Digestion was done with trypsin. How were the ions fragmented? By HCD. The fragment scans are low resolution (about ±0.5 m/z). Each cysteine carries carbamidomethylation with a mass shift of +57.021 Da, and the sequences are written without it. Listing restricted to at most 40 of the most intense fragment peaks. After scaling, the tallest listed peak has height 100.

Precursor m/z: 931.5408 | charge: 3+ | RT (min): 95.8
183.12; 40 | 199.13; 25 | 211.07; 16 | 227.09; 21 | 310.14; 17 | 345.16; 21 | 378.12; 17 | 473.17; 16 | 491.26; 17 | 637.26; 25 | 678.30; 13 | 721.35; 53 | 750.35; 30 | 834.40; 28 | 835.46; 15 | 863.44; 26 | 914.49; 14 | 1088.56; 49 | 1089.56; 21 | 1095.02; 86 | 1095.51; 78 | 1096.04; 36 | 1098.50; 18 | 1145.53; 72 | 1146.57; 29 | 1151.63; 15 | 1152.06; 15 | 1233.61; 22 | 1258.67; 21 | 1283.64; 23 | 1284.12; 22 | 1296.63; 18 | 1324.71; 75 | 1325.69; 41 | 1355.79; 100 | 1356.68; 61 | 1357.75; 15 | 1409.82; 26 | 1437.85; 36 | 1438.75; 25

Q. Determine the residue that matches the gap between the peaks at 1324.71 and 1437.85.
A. Measured gap 113.14 versus residue mass 113.08: a match to leucine or isoleucine (L/I).

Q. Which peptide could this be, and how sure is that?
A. LLTYLPGRPIAEIPIGPQLLYEIGR
Probability correct: 99%

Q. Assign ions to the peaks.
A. y12 (1355.79), y20++ (1095.02), b12 (1324.71), y10 (1145.53), y12 M+1 (1356.68), y9 (1088.56), b12 M+1 (1325.69), b13 (1437.85), y6 (750.35), y10 M+1 (1146.57), a13 (1409.82), y7 (863.44), y5 (637.26), a2 (199.13), b13 M+1 (1438.75), y23++ (1283.64), y22++ (1233.61), y3 (345.16), y11 (1258.67), y9 M+1 (1089.56), b2 (227.09), b4 (491.26), b3-H2O (310.14), b4-H2O (473.17), y21++ (1152.06), b8 (914.49), y12++ (678.30)

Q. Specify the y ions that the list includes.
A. y3, y5, y6, y7, y9, y10, y11, y12, y20, y21, y22 and y23.

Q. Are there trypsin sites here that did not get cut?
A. None present.

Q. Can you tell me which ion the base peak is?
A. The peak at m/z 1355.79 comes from y12, that is, the last 12 residues (PIGPQLLYEIGR), charge 1+.